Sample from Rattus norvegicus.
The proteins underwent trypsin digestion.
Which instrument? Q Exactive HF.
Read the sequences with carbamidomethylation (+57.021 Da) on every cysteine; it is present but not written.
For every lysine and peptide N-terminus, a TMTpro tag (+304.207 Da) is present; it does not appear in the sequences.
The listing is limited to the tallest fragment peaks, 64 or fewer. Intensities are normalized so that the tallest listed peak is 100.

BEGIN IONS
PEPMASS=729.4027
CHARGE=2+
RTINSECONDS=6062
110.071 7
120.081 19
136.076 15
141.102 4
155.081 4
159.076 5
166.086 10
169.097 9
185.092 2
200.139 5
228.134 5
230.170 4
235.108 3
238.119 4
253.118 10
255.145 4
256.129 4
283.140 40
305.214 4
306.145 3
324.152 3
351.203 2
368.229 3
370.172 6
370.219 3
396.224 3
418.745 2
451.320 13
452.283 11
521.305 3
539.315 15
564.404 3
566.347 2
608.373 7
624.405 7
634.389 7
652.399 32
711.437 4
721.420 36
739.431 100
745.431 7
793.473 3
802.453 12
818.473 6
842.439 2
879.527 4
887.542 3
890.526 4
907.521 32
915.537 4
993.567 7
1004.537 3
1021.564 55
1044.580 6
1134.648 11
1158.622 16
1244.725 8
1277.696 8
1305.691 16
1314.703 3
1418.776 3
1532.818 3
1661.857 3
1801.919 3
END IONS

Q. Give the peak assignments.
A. 166.086 y(1), 253.118 y(2), 324.152 y(3), 452.283 b(1), 539.315 b(2), 652.399 b(3), 739.431 b(4), 907.521 b(6), 1021.564 b(7), 1134.648 b(8), 235.108 y(2)-18, 306.145 y(3)-18, 521.305 b(2)-18, 634.389 b(3)-18, 721.420 b(4)-18, 818.473 b(5)-18, 1004.537 b(7)-17, 624.405 a(3), 711.437 a(4), 879.527 a(6), 993.567 a(7), 141.102 PA-28 internal, 159.076 AS internal, 169.097 PA internal, 185.092 SP internal, 200.139 NI-28 internal, 228.134 NI internal, 238.119 SPA-18 internal, 256.129 SPA internal, 283.140 PAN internal, 370.172 SPAN internal, 396.224 PANI internal, 120.081 imm(F), 305.214 cleaved tag

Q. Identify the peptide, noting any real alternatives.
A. FSISPANIASF
Probability: 99%